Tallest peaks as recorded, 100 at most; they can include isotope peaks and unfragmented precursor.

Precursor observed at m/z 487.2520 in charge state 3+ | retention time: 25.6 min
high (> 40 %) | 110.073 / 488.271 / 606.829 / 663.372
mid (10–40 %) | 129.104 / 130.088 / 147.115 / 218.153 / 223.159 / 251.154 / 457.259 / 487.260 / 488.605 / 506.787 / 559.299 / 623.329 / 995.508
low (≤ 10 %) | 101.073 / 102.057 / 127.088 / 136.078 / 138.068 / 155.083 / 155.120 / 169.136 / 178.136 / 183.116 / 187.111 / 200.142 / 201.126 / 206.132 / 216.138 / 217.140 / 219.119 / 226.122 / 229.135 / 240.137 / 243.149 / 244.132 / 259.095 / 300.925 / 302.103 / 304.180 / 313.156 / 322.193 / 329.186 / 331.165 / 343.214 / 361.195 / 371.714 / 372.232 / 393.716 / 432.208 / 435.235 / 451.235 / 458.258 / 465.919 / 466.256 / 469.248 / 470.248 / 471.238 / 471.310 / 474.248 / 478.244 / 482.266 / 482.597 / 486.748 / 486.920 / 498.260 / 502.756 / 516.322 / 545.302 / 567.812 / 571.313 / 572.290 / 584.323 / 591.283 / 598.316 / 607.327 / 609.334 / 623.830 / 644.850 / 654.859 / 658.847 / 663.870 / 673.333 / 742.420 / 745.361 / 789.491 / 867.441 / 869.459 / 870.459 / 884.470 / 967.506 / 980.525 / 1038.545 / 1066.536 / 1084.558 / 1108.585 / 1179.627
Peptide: M[+15.9949]VTDKPVTDPQGR
How sure: highly likely
Lower-ranked matches: n/a
Modified residues: oxidation on M1
Elemental formula: C60H102N18O22S
Monoisotopic mass: 1458.7137 Da
Error: +14.0 ppm
Matched intensity: 8%
Protein: Gluconokinase (gntK, A0A7Z8CZ53)
Residues: 269-281
Organism: Carnobacterium divergens
Observed mass: 1458.734 Da
Residues whose order the peaks leave open: M1-K5, P6-V7, P10-R13
Interpreted peaks: 101.073: Q immonium, 183.116: b2-CH4SO, 219.119: a2, 229.135: y4^2+, 435.235: y8^2+, 457.259: y4, 458.258: y4 isotope, 465.919: precursor-CH4SO^3+, 466.256: precursor-CH4SO^3+ isotope, 572.290: y5, 591.283: b5, 598.316: y11-H2O^2+, 673.333: y6, 869.459: y8, 870.459: y8 isotope, 980.525: y9-NH3

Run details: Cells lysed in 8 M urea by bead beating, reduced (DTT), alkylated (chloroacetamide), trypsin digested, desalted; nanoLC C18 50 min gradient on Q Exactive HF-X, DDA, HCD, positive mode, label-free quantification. Sample details: material: bacterial cells; medium: meat simulation medium; time: exponential growth phase. The proteins underwent trypsin digestion. Data were collected with HCD fragmentation on Q Exactive HF-X.